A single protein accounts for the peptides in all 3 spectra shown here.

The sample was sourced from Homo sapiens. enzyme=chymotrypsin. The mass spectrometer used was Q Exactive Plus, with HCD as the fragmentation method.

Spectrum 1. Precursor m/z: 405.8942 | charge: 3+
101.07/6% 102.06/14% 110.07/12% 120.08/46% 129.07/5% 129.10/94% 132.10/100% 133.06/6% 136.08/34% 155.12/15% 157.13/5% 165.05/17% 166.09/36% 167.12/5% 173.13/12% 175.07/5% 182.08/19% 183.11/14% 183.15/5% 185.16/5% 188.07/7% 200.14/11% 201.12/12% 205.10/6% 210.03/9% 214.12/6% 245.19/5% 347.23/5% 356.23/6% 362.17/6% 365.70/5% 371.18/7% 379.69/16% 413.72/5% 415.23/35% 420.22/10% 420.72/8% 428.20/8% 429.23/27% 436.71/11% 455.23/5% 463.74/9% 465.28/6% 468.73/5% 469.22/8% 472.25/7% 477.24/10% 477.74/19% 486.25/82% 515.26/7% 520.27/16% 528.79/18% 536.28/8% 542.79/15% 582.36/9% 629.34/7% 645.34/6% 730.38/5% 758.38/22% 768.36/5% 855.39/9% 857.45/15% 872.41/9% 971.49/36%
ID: SKREQEVNIL (prob. 99%)
Ions assigned:
* 101.07 = immonium Q
* 102.06 = immonium E
* 132.10 = y1
* 245.19 = y2
* 371.18 = b6-NH3^2+
* 379.69 = b6^2+
* 420.22 = b7-H2O^2+
* 420.72 = b7-NH3^2+
* 429.23 = b7^2+
* 477.24 = b8-H2O^2+
* 477.74 = b8-NH3^2+
* 486.25 = b8^2+
* 542.79 = b9^2+
* 629.34 = b5
* 730.38 = a6
* 758.38 = b6
* 857.45 = b7
* 971.49 = b8

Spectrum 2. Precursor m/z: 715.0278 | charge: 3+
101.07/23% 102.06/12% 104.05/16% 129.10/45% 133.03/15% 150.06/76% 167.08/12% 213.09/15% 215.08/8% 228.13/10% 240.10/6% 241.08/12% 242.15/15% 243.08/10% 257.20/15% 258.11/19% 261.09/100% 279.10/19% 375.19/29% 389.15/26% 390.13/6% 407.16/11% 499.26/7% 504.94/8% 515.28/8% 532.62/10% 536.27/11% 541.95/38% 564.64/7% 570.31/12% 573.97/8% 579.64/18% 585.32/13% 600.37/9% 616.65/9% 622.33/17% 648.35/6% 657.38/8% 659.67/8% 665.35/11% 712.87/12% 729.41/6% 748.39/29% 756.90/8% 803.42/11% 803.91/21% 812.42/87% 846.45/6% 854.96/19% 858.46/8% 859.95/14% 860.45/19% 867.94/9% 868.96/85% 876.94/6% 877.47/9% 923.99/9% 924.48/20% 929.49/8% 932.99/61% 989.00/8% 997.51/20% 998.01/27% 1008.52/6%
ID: KKTLEEEAKTHEAQIQEM (prob. 99%)
Ions assigned:
* 101.07 = immonium Q
* 102.06 = immonium E
* 104.05 = immonium M
* 129.10 = b2^2+
* 150.06 = y1
* 240.10 = internal QE-H2O
* 242.15 = internal QI
* 257.20 = b2
* 258.11 = internal QE
* 261.09 = y2-H2O
* 279.10 = y2
* 389.15 = y3-H2O
* 390.13 = y3-NH3
* 407.16 = y3
* 600.37 = b5
* 648.35 = b11^2+
* 712.87 = b12^2+
* 729.41 = b6
* 748.39 = b13^2+
* 803.42 = b14-H2O^2+
* 803.91 = b14-NH3^2+
* 812.42 = b14^2+
* 858.46 = b7
* 859.95 = b15-H2O^2+
* 860.45 = b15-NH3^2+
* 868.96 = b15^2+
* 923.99 = b16-H2O^2+
* 924.48 = b16-NH3^2+
* 929.49 = b8
* 932.99 = b16^2+
* 989.00 = b17-NH3^2+
* 997.51 = b17^2+
* 998.01 = b17^2+ isotope

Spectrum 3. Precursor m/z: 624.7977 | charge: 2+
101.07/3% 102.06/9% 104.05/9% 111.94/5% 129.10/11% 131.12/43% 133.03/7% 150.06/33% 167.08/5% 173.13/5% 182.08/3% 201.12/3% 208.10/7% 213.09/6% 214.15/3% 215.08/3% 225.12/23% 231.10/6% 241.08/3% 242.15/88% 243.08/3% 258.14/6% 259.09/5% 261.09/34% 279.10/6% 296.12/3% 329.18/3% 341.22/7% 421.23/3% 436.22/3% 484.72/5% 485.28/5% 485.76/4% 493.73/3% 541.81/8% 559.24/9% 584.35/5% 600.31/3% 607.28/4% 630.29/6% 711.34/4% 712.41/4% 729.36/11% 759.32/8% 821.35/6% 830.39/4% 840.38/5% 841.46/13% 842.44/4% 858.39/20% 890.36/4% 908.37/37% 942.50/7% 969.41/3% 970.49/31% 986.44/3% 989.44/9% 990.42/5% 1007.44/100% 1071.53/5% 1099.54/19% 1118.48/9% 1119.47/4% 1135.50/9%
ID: LQVSRQEEEM (prob. 99%)
Ions assigned:
* 101.07 = immonium Q
* 102.06 = immonium E
* 104.05 = immonium M
* 150.06 = y1
* 214.15 = a2
* 225.12 = b2-NH3
* 231.10 = internal EE-CO
* 241.08 = internal EE-H2O
* 242.15 = b2
* 259.09 = internal EE
* 261.09 = y2-H2O
* 279.10 = y2
* 341.22 = b3
* 421.23 = b7^2+
* 559.24 = y9-H2O^2+
* 584.35 = b5
* 712.41 = b6
* 821.35 = y6
* 841.46 = b7
* 890.36 = y7-H2O
* 908.37 = y7
* 942.50 = a8
* 970.49 = b8
* 989.44 = y8-H2O
* 990.42 = y8-NH3
* 1007.44 = y8
* 1099.54 = b9
* 1118.48 = y9-NH3
* 1135.50 = y9

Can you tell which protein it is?
Myosin-9 (MYH9, P35579).